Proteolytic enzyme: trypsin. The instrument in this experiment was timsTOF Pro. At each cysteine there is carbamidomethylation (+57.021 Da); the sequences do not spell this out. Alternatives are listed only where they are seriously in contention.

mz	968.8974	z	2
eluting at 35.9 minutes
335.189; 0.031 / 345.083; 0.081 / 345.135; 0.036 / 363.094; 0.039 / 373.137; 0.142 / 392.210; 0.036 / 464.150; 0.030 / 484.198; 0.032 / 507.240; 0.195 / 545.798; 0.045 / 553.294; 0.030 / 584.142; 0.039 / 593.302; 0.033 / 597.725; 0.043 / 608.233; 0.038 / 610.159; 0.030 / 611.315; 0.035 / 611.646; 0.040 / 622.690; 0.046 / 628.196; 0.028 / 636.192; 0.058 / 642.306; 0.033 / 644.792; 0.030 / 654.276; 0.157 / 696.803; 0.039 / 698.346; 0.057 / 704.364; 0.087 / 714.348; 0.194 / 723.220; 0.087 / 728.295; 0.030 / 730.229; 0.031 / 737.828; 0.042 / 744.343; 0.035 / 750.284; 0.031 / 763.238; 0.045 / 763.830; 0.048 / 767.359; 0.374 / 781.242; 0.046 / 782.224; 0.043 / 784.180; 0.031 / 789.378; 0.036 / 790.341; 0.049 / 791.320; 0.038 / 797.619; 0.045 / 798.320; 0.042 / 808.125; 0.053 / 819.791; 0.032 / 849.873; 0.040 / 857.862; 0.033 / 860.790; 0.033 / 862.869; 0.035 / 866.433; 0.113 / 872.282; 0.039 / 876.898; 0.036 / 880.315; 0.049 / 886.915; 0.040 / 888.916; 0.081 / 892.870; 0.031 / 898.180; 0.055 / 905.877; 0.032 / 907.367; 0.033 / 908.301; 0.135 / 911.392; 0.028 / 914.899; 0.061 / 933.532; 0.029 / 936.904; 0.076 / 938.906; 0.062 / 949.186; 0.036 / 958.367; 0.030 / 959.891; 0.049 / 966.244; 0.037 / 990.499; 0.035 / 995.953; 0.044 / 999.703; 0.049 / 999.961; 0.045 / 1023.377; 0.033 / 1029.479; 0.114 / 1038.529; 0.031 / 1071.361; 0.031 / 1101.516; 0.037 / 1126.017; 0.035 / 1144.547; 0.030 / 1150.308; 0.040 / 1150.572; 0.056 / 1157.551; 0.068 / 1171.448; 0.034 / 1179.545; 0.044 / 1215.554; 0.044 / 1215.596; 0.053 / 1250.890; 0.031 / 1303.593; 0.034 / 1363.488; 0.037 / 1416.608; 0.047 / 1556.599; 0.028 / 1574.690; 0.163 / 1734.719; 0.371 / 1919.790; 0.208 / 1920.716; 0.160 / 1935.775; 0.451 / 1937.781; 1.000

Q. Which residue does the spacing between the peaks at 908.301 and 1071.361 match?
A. They sit 163.060 apart, and that matches tyrosine (Y) (residue mass 163.063).

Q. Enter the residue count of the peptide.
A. A total of 19 residues.

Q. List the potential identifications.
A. DSCTGDSGGAYVLM(ox)DGSTK (very high, 99%)

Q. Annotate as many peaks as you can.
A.
y3	335.189
y4	392.210
y5	507.240
y6	654.276
y7	767.359
y8	866.433
y9	1029.479
y11	1157.551
y14	1416.608
y16	1574.690
y17	1734.719
y18(2+)	911.392
b3	363.094
b4	464.150
b6	636.192
b7	723.220
b10	908.301
b11	1071.361
y12-CH4SO	1150.572
y13-H2O(2+)	642.306
b3-H2O	345.083
prec-H2O(2+)	959.891

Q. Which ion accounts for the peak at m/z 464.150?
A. Ion: b4. m/z: 464.150. Corresponds to the first 4 residues (DSCT), charge 1+.